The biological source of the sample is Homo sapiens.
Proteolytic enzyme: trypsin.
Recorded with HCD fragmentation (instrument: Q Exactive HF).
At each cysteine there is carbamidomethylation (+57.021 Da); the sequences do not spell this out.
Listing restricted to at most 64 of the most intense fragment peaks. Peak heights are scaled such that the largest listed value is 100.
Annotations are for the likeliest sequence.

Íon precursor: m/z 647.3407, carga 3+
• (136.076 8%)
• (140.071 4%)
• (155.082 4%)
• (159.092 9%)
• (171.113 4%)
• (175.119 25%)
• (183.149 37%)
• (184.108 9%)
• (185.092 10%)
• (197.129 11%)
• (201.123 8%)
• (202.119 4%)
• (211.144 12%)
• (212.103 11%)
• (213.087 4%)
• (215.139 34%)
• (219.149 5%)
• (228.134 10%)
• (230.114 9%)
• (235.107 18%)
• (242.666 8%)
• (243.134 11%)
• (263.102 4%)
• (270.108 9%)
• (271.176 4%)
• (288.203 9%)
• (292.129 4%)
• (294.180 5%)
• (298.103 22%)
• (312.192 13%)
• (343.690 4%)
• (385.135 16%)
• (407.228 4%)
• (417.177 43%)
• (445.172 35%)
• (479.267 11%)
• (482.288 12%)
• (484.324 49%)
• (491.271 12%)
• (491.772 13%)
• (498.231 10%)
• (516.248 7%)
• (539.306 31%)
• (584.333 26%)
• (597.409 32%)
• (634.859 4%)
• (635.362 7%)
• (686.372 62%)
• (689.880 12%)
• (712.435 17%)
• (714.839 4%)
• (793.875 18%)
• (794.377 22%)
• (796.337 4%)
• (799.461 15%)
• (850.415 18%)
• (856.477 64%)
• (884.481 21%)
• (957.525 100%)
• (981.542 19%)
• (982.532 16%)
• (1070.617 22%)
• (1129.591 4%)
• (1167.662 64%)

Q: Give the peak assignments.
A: 175.119 [y1], 288.203 [y2], 482.288 [y4], 539.306 [y5], 686.372 [y6], 343.690 [y6++], 799.461 [y7], 856.477 [y8], 957.525 [y9], 479.267 [y9++], 1070.617 [y10], 1167.662 [y11], 584.333 [y11++], 634.859 [y12++], 298.103 [b3], 445.172 [b4], 271.176 [y2-NH3], 689.880 [y13-H2O++], 155.082 [a2], 270.108 [a3], 417.177 [a4], 171.113 [GI internal], 183.149 [PI-CO internal], 197.129 [IT-H2O internal], 202.119 [QT-CO internal], 211.144 [PI internal], 212.103 [QT-H2O internal], 215.139 [IT internal], 228.134 [VQ internal], 230.114 [QT internal], 235.107 [DF-CO internal], 263.102 [DF internal], 294.180 [TPI-H2O internal], 312.192 [TPI internal]

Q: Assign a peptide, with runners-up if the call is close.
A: [-17.0265]-QADFVQTPITGIFGGHIR
Confidence in the match: very high

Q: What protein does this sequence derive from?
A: Ubiquitin carboxyl-terminal hydrolase 10 (USP10, Q14694), residues 594 to 611.

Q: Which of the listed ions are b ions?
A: b3 and b4.

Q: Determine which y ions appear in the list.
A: y1, y2, y4, y5, y6, y7, y8, y9, y10, y11 and y12.

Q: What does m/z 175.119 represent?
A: The ion y1 gives the peak at m/z 175.119; it corresponds to the last residue (R), charge 1+.